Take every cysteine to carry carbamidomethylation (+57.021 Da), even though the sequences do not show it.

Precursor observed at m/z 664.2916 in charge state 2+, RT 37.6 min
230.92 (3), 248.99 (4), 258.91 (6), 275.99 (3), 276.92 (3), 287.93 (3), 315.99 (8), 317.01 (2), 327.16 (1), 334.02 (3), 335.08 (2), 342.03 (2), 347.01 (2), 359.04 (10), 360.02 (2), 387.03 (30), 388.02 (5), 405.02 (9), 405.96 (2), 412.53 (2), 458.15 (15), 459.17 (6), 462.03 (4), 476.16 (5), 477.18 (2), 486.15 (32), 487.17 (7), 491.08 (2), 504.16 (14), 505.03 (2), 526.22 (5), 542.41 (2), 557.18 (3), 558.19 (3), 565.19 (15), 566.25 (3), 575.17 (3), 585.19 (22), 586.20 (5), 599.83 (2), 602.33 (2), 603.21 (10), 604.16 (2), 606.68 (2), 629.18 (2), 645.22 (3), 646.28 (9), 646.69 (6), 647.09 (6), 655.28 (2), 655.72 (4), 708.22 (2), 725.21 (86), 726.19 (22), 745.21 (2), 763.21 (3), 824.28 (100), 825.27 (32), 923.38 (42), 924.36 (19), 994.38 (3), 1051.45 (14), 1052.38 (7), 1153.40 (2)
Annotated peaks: 275.99: y2 | 565.19: y4 | 725.21: y5 | 824.28: y6 | 923.38: y7 | 994.38: y8 | 1051.45: y9 | 526.22: y9(2+) | 334.02: b3 | 504.16: b5 | 603.21: b6 | 763.21: b7 | 1052.38: b9 | 1153.40: b10 | 708.22: y5-NH3 | 315.99: b3-H2O | 387.03: b4-H2O | 486.15: b5-H2O | 585.19: b6-H2O | 248.99: a2 | 476.16: a5 | 405.02: b4 or y3 | 655.28: precursor-H2O(2+) | 388.02: b4-H2O iso1 | 505.03: b5 iso1 | 566.25: y4 iso1 | 586.20: b6-H2O iso1 | 604.16: b6 iso1 | 726.19: y5 iso1 | 825.27: y6 iso1 | 924.36: y7 iso1
Peptide: EFGAVVCCETR
Confidence: confident, 99%
Also possible: none
Modified residues: only the fixed ones
Calculated mass: 1326.5697 Da
Bonds covered: 8 of 10
Precursor neutral mass: 1326.569 Da

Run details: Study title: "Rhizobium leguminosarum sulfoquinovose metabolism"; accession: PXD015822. Species: Rhizobium cf. leguminosarum. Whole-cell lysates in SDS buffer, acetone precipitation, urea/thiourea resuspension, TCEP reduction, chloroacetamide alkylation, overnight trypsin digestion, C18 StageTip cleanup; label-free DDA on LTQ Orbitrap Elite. Conditions of this sample: material: whole cell lysate; treatment: sulfoquinovose. Digest: trypsin. Fragmentation: CID; instrument: LTQ Orbitrap Elite. MS2 resolution: low (0.5 m/z tolerance).